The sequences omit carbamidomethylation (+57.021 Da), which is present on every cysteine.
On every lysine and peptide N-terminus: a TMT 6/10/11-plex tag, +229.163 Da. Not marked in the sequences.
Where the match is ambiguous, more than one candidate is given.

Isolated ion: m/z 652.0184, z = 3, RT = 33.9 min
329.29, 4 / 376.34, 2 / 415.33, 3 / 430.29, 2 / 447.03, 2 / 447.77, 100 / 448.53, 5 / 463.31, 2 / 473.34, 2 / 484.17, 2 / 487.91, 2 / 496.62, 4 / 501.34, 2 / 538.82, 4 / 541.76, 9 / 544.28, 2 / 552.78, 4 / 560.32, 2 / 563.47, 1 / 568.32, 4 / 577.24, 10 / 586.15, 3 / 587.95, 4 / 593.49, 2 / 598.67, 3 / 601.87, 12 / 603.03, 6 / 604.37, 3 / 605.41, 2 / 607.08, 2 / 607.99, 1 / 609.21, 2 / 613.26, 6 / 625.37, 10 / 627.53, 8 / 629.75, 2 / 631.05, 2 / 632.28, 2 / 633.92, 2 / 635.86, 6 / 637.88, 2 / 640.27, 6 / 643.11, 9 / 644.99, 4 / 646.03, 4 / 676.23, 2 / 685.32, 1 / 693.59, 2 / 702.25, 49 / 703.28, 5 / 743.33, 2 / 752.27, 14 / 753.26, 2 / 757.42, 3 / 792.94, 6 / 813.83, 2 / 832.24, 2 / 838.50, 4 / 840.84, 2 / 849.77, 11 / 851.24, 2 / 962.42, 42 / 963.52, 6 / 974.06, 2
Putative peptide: SLARPGT(ph)PLPSPQAPR (99%)
Chemical formula: C80[13C]4H142N24[15N]O26P | From protein: T-box transcription factor TBX18 (TBX18, O95935) | Measured neutral mass: 1953.033 Da | Stretches of unproven order: S1-A3, R4-T7, P8-L9, P10-S11, P12-R16
Fragment matches:
  568.32 y5+
  752.27 y7+
  962.42 y9+
  501.34 b3+
  601.87 b9++
  447.77 b7-H3PO4++
  552.78 b9-H3PO4++
  644.99 b11-H3PO4++
  757.42 b13-H3PO4++
  792.94 b14-H3PO4++
  753.26 y7+ isotope
  963.52 y9+ isotope

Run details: The sample was prepared from Homo sapiens. The proteins underwent trypsin digestion. The spectra come from Orbitrap Fusion Lumos, and fragmentation was by CID. Low-resolution MS/MS; allow 0.5 m/z on fragment masses.